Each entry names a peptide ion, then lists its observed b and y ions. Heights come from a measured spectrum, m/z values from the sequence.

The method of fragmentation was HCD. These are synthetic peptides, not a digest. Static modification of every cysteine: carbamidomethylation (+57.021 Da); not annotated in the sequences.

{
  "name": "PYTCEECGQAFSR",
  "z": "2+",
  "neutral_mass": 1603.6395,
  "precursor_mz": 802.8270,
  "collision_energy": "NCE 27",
  "msms": [[1344.531, 1.00, "y11"], [261.123, 0.57, "b2"], [1243.483, 0.50, "y10"], [825.367, 0.43, "y7"], [954.410, 0.43, "y8"], [1083.452, 0.37, "y9"], [362.171, 0.32, "b3"], [665.337, 0.28, "y6"], [480.257, 0.23, "y4"], [409.219, 0.19, "y3"], [262.151, 0.18, "y2"], [672.769, 0.18, "y11^2+"], [1507.594, 0.18, "y12"], [754.301, 0.13, "y12^2+"], [780.287, 0.13, "b6"], [651.244, 0.12, "b5"], [522.202, 0.09, "b4"], [622.245, 0.09, "y10^2+"], [175.119, 0.08, "y1"], [608.315, 0.06, "y5"], [940.318, 0.05, "b7"], [1125.398, 0.05, "b9"], [1196.435, 0.05, "b10"], [542.230, 0.02, "y9^2+"], [413.187, 0.01, "y7^2+"], [997.339, 0.01, "b8"]]
}

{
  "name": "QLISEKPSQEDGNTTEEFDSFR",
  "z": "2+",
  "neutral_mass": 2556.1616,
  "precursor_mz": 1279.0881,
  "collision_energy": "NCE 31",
  "msms": [[1858.773, 1.00, "y16"], [409.219, 0.80, "y3"], [1302.560, 0.62, "y11"], [242.150, 0.59, "b2"], [355.234, 0.41, "b3"], [993.937, 0.30, "y17^2+"], [1101.975, 0.25, "y19^2+"], [671.315, 0.23, "y5"], [800.357, 0.20, "y6"], [175.119, 0.18, "y1"], [1417.587, 0.18, "y12"], [571.309, 0.16, "b5"], [929.890, 0.15, "y16^2+"], [1131.495, 0.15, "y9"], [1546.629, 0.15, "y13"], [1030.448, 0.13, "y8"], [1158.517, 0.11, "y20^2+"], [524.246, 0.10, "y4"], [699.404, 0.10, "b6"], [929.400, 0.10, "y7"], [1255.616, 0.10, "b11"], [1761.720, 0.08, "y15"], [322.187, 0.07, "y2"], [442.266, 0.07, "b4"], [1058.459, 0.07, "y18^2+"], [1986.868, 0.07, "y17"], [1074.982, 0.03, "b19^2+"], [1140.589, 0.03, "b10"]]
}

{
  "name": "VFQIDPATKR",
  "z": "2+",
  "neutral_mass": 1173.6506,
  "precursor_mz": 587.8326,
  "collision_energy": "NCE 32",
  "msms": [[572.352, 1.00, "y5"], [800.462, 0.35, "y7"], [687.378, 0.33, "y6"], [928.521, 0.33, "y8"], [375.203, 0.22, "b3"], [538.298, 0.17, "y9^2+"], [247.144, 0.13, "b2"], [464.764, 0.10, "y8^2+"], [175.119, 0.09, "y1"], [286.679, 0.09, "y5^2+"], [1075.589, 0.03, "y9"], [303.214, 0.02, "y2"], [344.193, 0.02, "y6^2+"], [404.262, 0.02, "y3"], [475.299, 0.02, "y4"], [603.314, 0.02, "b5"]]
}

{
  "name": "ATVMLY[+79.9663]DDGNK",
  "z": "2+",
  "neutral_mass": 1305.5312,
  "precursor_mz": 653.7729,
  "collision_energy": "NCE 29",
  "msms": [[1035.385, 1.00, "y8"], [904.345, 0.80, "y7"], [791.261, 0.59, "y6"], [518.196, 0.34, "y8^2+"], [1134.454, 0.24, "y9"], [147.113, 0.20, "y1"], [173.092, 0.19, "b2"], [272.160, 0.16, "b3"], [567.730, 0.13, "y9^2+"], [452.676, 0.07, "y7^2+"], [548.231, 0.07, "y5"], [433.204, 0.06, "y4"], [318.177, 0.05, "y3"]]
}

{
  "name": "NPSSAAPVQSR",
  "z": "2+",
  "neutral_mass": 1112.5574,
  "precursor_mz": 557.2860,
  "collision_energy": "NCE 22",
  "msms": [[586.331, 1.00, "y5"], [500.265, 0.54, "y10^2+"], [657.368, 0.44, "y6"], [528.241, 0.34, "b6"], [212.103, 0.30, "b2"], [815.437, 0.29, "y8"], [728.405, 0.27, "y7"], [902.469, 0.16, "y9"], [457.204, 0.13, "b5"], [451.738, 0.09, "y9^2+"], [299.135, 0.08, "b3"], [386.167, 0.08, "b4"], [262.151, 0.03, "y2"], [390.210, 0.03, "y3"], [293.669, 0.02, "y5^2+"], [489.278, 0.01, "y4"]]
}

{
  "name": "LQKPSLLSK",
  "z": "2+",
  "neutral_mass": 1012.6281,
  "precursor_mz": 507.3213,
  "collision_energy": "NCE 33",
  "msms": [[644.398, 1.00, "y6"], [772.493, 0.51, "y7"], [242.150, 0.30, "b2"], [147.113, 0.28, "y1"], [234.145, 0.23, "y2"], [347.229, 0.10, "y3"], [386.750, 0.07, "y7^2+"], [547.345, 0.07, "y5"], [460.313, 0.06, "y4"], [900.551, 0.04, "y8"], [450.779, 0.03, "y8^2+"], [322.703, 0.02, "y6^2+"], [667.414, 0.02, "b6"], [780.498, 0.02, "b7"], [370.245, 0.01, "b3"]]
}

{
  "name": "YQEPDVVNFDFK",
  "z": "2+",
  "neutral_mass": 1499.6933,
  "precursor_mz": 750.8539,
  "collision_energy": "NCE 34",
  "msms": [[292.129, 1.00, "b2"], [1080.536, 0.41, "y9"], [670.320, 0.34, "y5"], [294.181, 0.32, "y2"], [769.388, 0.22, "y6"], [421.172, 0.19, "b3"], [556.277, 0.17, "y4"], [868.456, 0.14, "y7"], [409.208, 0.13, "y3"], [1209.579, 0.10, "y10"], [147.113, 0.08, "y1"], [983.483, 0.07, "y8"], [540.772, 0.04, "y9^2+"]]
}

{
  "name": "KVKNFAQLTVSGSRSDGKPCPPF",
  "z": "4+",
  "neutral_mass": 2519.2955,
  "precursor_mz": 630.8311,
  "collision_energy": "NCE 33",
  "msms": [[360.192, 1.00, "y3"], [696.322, 0.43, "y13^2+"], [796.380, 0.42, "y15^2+"], [745.856, 0.33, "y14^2+"], [263.139, 0.24, "y2"], [852.922, 0.18, "y16^2+"], [652.806, 0.09, "y12^2+"], [816.473, 0.08, "b7"], [166.086, 0.07, "y1"], [344.711, 0.07, "b6^2+"], [408.740, 0.06, "b7^2+"], [617.275, 0.06, "y5"], [228.171, 0.05, "b2"], [688.414, 0.05, "b6"], [916.952, 0.05, "y17^2+"], [465.282, 0.04, "b8^2+"], [802.392, 0.04, "y7"], [515.806, 0.03, "b9^2+"], [309.192, 0.02, "b5^2+"], [356.266, 0.02, "b3"], [520.222, 0.02, "y4"], [617.377, 0.02, "b5"], [765.051, 0.02, "y21^3+"], [929.557, 0.02, "b8"], [377.229, 0.01, "b10^3+"], [592.651, 0.01, "b17^3+"], [624.296, 0.01, "y11^2+"], [952.470, 0.01, "y18^2+"]]
}

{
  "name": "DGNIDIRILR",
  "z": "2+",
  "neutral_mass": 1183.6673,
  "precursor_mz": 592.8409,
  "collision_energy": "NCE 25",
  "msms": [[535.327, 1.00, "y9^2+"], [335.740, 0.42, "y5^2+"], [175.119, 0.08, "y1"], [1010.563, 0.06, "b9"], [670.472, 0.05, "y5"], [287.099, 0.03, "b3"], [515.210, 0.03, "b5"], [393.253, 0.01, "y6^2+"]]
}

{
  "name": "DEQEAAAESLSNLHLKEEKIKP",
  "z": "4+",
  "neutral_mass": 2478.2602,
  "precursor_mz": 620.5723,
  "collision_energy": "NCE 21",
  "msms": [[745.737, 1.00, "y20^3+"], [703.051, 0.63, "y19^3+"], [660.037, 0.57, "y18^3+"], [245.077, 0.46, "b2"], [636.358, 0.37, "y17^3+"], [612.679, 0.30, "y16^3+"], [718.417, 0.22, "y12^2+"], [818.475, 0.21, "y14^2+"], [116.071, 0.19, "y1"], [373.135, 0.12, "b3"], [644.252, 0.12, "b6"], [502.178, 0.10, "b4"], [573.215, 0.09, "b5"], [589.000, 0.09, "y15^3+"], [882.996, 0.09, "y15^2+"], [918.515, 0.07, "y16^2+"], [674.901, 0.06, "y11^2+"], [774.959, 0.06, "y13^2+"], [516.975, 0.04, "y13^3+"], [545.986, 0.04, "y14^3+"], [715.289, 0.04, "b7"]]
}

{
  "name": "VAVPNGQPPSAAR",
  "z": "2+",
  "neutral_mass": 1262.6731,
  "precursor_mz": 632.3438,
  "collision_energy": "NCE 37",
  "msms": [[598.331, 1.00, "y6"], [994.506, 0.65, "y10"], [171.113, 0.36, "b2"], [783.411, 0.22, "y8"], [897.454, 0.18, "y9"], [497.757, 0.12, "y10^2+"], [501.278, 0.10, "y5"], [299.669, 0.06, "y6^2+"], [175.119, 0.05, "y1"], [726.389, 0.05, "y7"], [538.298, 0.04, "b6"], [246.156, 0.02, "y2"], [270.181, 0.02, "b3"], [404.225, 0.02, "y4"], [547.291, 0.02, "y11^2+"], [1093.575, 0.02, "y11"], [317.193, 0.01, "y3"]]
}

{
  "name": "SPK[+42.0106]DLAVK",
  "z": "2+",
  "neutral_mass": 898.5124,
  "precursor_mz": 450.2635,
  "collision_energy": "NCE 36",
  "msms": [[147.113, 1.00, "y1"], [406.747, 0.90, "y7^2+"], [715.435, 0.49, "y6"], [246.181, 0.34, "y2"], [545.329, 0.32, "y5"], [470.225, 0.23, "b4"], [355.198, 0.22, "b3"], [430.302, 0.22, "y4"], [317.218, 0.21, "y3"], [583.309, 0.20, "b5"], [185.092, 0.15, "b2"], [654.346, 0.11, "b6"], [812.488, 0.10, "y7"]]
}

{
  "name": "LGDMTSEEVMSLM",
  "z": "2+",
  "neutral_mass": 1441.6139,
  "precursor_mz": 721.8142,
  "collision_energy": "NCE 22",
  "msms": [[150.058, 1.00, "y1"], [962.414, 0.69, "b9"], [263.142, 0.63, "y2"], [1180.486, 0.54, "b11"], [1093.454, 0.38, "b10"], [481.215, 0.34, "y4"], [350.174, 0.28, "y3"], [863.345, 0.26, "b8"], [580.283, 0.16, "y5"], [734.303, 0.12, "b7"], [518.228, 0.11, "b5"], [1293.570, 0.08, "b12"]]
}

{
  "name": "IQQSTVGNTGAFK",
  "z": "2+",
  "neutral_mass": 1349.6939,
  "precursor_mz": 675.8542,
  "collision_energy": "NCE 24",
  "msms": [[242.150, 1.00, "b2"], [1109.559, 0.75, "y11"], [694.352, 0.59, "y7"], [981.500, 0.45, "y10"], [370.208, 0.28, "b3"], [793.420, 0.25, "y8"], [894.468, 0.21, "y9"], [619.312, 0.17, "y12^2+"], [555.283, 0.16, "y11^2+"], [294.181, 0.08, "y2"], [457.241, 0.07, "b4"], [422.240, 0.06, "y4"], [523.287, 0.06, "y5"], [637.330, 0.06, "y6"], [657.357, 0.06, "b6"], [147.113, 0.04, "y1"], [558.288, 0.03, "b5"], [365.218, 0.02, "y3"], [1057.527, 0.01, "b11"]]
}